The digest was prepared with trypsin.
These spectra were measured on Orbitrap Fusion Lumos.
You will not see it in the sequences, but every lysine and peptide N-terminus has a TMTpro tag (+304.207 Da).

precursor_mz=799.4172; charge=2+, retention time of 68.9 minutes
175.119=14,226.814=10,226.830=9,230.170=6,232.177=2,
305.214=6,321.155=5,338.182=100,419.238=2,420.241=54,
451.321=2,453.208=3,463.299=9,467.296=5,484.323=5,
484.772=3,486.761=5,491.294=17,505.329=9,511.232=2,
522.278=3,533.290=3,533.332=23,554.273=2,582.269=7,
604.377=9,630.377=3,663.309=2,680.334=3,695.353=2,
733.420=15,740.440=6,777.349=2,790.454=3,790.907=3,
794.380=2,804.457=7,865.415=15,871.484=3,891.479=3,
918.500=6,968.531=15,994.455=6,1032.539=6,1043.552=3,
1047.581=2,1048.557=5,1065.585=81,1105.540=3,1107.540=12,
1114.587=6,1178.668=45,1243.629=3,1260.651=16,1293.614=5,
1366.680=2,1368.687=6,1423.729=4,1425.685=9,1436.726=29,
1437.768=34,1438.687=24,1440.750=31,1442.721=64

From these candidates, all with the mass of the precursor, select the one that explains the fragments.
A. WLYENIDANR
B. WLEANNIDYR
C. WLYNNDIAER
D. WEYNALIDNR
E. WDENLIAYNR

The answer is B.

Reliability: almost certain
Ions assigned:
- 175.119: y1
- 305.214: tag ion
- 321.155: y2-NH3
- 338.182: y2
- 453.208: y3
- 463.299: a1
- 491.294: b1
- 554.273: y9²⁺
- 604.377: b2
- 663.309: y5-NH3
- 680.334: y5
- 733.420: b3
- 777.349: y6-NH3
- 790.907: parent-NH3²⁺
- 794.380: y6
- 804.457: b4
- 865.415: y7
- 918.500: b5
- 994.455: y8
- 1032.539: b6
- 1107.540: y9
- 1243.629: b8-NH3
- 1260.651: b8
- 1423.729: b9
Likely also present: DIPPMGGAAPLVR, 2+, precursor 799.46. Ions: y4 484.323, b3 630.377, y8 740.440, y9 871.484, y10 968.531, b8 1043.552, y11 1065.585, b9 1114.587, y12 1178.668